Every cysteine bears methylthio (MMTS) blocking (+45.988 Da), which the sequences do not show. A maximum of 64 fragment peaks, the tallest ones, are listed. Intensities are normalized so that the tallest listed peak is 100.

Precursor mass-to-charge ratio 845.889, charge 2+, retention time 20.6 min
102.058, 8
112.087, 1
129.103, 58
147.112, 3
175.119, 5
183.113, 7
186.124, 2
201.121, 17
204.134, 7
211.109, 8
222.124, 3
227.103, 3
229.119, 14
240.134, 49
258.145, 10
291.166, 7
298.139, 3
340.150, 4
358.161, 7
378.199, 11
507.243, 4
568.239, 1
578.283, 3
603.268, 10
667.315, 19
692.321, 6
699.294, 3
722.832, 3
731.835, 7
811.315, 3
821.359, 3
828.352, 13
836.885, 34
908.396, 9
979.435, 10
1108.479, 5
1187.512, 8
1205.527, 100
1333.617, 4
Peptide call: EVEKPEASENAESSGK
Confidence: 99%
Formula: C68H111N19O31 | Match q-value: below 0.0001 | Protein match: LIM domain and actin binding 1 (LIMA1, A0A8V0ZRF8) | Residues: 169-184 | Protein's organism: Gallus gallus | Measured neutral mass: 1689.763 Da
Fragment ions: y12 1205.527, y1-18 129.103, int EK-18 240.134, prec-18^2+ 836.885, y13^2+ 667.315, a2 201.121, b2 229.119, y4 378.199, int EK 258.145, y10 979.435, y12^2+ 603.268, y9 908.396, b2-18 211.109, y12-18 1187.512, y3 291.166, y2 204.134, b3 358.161, y14^2+ 731.835, y7 692.321, y11 1108.479, y5 507.243, y13 1333.617, b3-18 340.150, y6 578.283, int PEA 298.139, y1 147.112, y14-18^2+ 722.832, y8 821.359, int PE 227.103, y2-18 186.124

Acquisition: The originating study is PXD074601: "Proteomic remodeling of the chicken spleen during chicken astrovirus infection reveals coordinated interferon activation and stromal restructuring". Source species: Gallus gallus. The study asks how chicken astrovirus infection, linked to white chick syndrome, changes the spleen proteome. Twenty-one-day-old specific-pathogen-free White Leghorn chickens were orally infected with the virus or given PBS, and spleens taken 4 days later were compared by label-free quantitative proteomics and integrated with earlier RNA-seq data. Recorded for this sample: strain: specific-pathogen-free White Leghorn; material: spleen; time: 4 days post-infection. Cleavage enzyme: trypsin. For these measurements the instrument was Q Exactive.